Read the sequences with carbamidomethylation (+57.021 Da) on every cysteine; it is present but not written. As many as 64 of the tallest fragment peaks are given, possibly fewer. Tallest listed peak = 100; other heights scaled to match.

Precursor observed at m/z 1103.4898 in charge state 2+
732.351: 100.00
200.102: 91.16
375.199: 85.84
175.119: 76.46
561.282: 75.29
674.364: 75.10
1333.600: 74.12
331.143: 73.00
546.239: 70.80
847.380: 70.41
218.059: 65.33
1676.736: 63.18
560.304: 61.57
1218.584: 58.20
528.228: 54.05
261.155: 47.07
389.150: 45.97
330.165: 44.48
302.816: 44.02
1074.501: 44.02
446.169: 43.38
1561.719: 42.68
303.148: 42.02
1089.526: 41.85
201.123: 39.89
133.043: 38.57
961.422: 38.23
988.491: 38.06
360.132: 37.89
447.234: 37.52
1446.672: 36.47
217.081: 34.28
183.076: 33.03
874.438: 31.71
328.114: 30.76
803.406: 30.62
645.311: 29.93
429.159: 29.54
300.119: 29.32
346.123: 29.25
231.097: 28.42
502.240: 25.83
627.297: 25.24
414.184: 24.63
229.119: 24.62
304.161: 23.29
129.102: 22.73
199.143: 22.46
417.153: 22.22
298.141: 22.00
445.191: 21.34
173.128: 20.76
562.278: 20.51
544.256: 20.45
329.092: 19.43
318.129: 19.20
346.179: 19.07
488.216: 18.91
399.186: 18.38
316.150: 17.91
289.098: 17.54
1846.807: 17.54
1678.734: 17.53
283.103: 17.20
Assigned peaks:
ion	m/z
y1	175.119
y2	304.161
y3	375.199
y4	561.282
y5	674.364
y6	803.406
y7	874.438
y8	988.491
y9	1089.526
y10	1218.584
y11	1333.600
y12	1446.672
y13	1561.719
y14	1676.736
b2	200.102
b3	360.132
b4	417.153
y4-NH3	544.256
b2-NH3	183.076
DET-H2O internal	328.114
CGI internal	331.143
DET internal	346.123
CGID internal	446.169
C(cam) immonium	133.043
Top hit: AQCGIDDLDETNAELWAER (0.99)
Elemental formula: C91H140N26O36S
Precursor error: +0.3 ppm
Cleavages seen: 17 of 18
From protein: Chromosome partition protein (mukB, B4ET39)
Location: 428-446
Organism: Proteus mirabilis
Observed mass: 2204.965 Da
Residues whose order the peaks leave open: A1-Q2

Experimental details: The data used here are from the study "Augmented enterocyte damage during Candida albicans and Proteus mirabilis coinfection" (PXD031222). Species in the dataset: Candida albicans and Proteus mirabilis HI4320. Pellets were bead-beaten in SDS lysis buffer; supernatants were concentrated on C4 SPE. Proteins were reduced, alkylated, acetone-precipitated and digested with trypsin/LysC. Nano-LC on a 50 cm C18 column, positive ESI, Q Exactive HF data-dependent Top15 HCD, label-free. Recorded for this sample: strain: HI4320; medium: KBM cell culture medium; treatment: none (unconditioned medium); time: 5 h. enzyme=trypsin. Analysis was carried out on Q Exactive HF.